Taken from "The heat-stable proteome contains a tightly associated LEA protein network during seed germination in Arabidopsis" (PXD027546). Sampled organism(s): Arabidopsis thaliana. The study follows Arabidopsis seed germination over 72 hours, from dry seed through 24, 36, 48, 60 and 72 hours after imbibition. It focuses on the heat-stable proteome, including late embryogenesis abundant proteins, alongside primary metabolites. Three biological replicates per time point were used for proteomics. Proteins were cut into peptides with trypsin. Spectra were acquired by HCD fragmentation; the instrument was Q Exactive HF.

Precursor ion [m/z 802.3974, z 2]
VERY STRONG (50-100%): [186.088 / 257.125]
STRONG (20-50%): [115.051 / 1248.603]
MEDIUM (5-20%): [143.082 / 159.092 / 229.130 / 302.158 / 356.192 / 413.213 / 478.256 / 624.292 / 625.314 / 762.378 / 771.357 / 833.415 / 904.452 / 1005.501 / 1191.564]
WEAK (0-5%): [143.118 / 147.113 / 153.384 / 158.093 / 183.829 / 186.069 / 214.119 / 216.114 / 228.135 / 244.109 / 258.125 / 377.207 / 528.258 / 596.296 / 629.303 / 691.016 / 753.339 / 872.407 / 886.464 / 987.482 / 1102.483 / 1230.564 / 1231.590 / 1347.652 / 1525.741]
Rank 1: [+43.0058]-AAAVGWTAAHFTTEK (0.90)
PTMs: carbamylation on the N-terminus; Elemental formula: C72H106N20O22; Mass error: +0.7 ppm; Backbone bonds with an ion: 13 of 14; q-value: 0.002; Measured neutral mass: 1602.780 Da
Ions assigned:
186.088  b2
257.125  b3
1248.603  y11
115.051  b1
1005.501  y9
833.415  y7
356.192  b4
762.378  y6
625.314  y5
904.452  y8
229.130  a3
413.213  b5
159.092  imm W
1191.564  y10
143.082  internal AA
478.256  y4
147.113  y1
1347.652  y12
596.296  y10++
158.093  a2
987.482  y9-H2O
228.135  internal AVG
244.109  internal GW
377.207  y3
216.114  internal GW-CO
1231.590  y11-NH3